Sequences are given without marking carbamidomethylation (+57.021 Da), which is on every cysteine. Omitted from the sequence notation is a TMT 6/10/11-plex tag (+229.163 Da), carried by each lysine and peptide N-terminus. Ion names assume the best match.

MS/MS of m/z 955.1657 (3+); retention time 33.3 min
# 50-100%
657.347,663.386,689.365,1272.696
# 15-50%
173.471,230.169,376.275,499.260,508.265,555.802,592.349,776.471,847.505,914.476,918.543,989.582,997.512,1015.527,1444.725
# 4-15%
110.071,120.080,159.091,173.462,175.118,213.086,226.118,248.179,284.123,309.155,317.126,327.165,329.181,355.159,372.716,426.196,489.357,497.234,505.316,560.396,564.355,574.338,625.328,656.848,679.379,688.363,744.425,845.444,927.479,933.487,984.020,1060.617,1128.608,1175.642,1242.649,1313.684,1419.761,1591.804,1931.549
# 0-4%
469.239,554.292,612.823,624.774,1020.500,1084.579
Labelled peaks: {"y_1": 376.28, "y_2": 505.32, "y_3": 592.35, "y_4": 663.39, "y_5": 776.47, "y_6": 847.51, "y_7": 918.54, "y_8": 989.58, "y_9": 1060.62, "y_10": 1175.64, "y_11": 1272.70, "y_12": 1419.76, "b_4": 574.34, "b_5": 689.37, "b_7": 914.48, "b_8": 1015.53, "b_9": 1128.61, "b_10": 1242.65, "b_11": 1313.68, "b_12": 1444.73, "b_13": 1591.80, "b_8-H2O": 997.51, "internal DP": 213.09, "internal PQ": 226.12, "internal PDA": 284.12, "internal PQT-H2O": 309.16, "internal NAM": 317.13, "internal PQT": 327.17, "internal TIN": 329.18, "internal PDAA": 355.16, "internal PDAAA": 426.20, "internal PDAAAA": 497.23, "internal PQTIN": 554.29, "internal PQTINA": 625.33, "imm F": 120.08, "intact tag": 230.17}
Ranking:
1) SSGLDPQTINAMFPDAAAAIASEK, 99%
Modified residues: only the fixed ones | Chemical formula: C119[13C]8H205N29[15N]2O41S | Error: -3.0 ppm | Bonds covered: 19 of 23 | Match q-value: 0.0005 | From protein: RNA-binding protein VTS1 (CTHT_0027430, G0S749) | Protein positions: 208-231 | Measured neutral mass: 2862.475 Da | Residues whose order the peaks leave open: S1-L4, P6-Q7

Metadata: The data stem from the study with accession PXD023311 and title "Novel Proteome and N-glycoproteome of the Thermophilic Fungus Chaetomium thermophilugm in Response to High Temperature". The sample was sourced from Thermochaetoides thermophila. Sample conditions: strain: CGMCC 3.17990; material: mycelium; medium: CCM medium; time: 3 days growth; temperature: 30, 50 and 55 °C mixed in one TMT set; fraction: 5. Protease for the digest: trypsin. Measured on Q Exactive Plus (HCD).